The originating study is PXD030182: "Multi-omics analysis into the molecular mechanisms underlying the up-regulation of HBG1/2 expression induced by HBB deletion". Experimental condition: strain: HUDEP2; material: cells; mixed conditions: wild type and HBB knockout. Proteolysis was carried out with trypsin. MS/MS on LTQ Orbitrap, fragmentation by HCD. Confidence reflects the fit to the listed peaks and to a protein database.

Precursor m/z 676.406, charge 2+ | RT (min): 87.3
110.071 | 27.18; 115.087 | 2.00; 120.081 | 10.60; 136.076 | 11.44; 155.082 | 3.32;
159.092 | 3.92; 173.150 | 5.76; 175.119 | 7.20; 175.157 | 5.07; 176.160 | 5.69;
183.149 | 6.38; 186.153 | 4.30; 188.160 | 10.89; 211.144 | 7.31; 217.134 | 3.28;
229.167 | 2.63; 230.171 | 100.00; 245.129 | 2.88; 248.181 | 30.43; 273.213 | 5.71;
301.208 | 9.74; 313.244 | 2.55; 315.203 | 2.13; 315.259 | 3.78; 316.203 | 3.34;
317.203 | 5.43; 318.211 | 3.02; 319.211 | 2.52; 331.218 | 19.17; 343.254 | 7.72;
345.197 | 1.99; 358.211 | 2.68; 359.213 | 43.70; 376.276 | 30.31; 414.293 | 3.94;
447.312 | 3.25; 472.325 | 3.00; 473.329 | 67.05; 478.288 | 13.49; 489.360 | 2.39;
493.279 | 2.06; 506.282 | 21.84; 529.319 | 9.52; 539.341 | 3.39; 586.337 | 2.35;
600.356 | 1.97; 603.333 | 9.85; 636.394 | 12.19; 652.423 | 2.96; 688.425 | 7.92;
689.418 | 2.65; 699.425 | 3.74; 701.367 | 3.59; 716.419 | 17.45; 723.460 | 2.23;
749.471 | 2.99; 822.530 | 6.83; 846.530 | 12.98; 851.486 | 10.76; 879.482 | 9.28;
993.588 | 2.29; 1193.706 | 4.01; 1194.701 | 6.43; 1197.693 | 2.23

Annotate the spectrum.
whole tag	230.171
y2	473.329
b1	359.213
y1	376.276
b2	506.282
a1	331.218
b4	716.419
a2	478.288
y5	846.530
y3	636.394
Imm-Y	136.076
a5	851.486
Imm-F	120.081
b3	603.333
b5	879.482
a4	688.425
internal PL	211.144
internal PL-CO	183.149
internal FP-CO	217.134
y4	749.471
internal FP	245.129
internal FPL	358.211

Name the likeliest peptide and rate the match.
(tmt)-EFPLYPK(tmt), probability 0.99

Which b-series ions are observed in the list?
b1, b2, b3, b4 and b5.

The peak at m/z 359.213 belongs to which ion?
The annotation at m/z 359.213 is b1, which stands for the first residue (E), charge 1+.

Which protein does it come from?
UV radiation resistance-associated gene protein (UVRAG, Q9P2Y5), residues 409 to 415.

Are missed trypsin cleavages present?
There are none.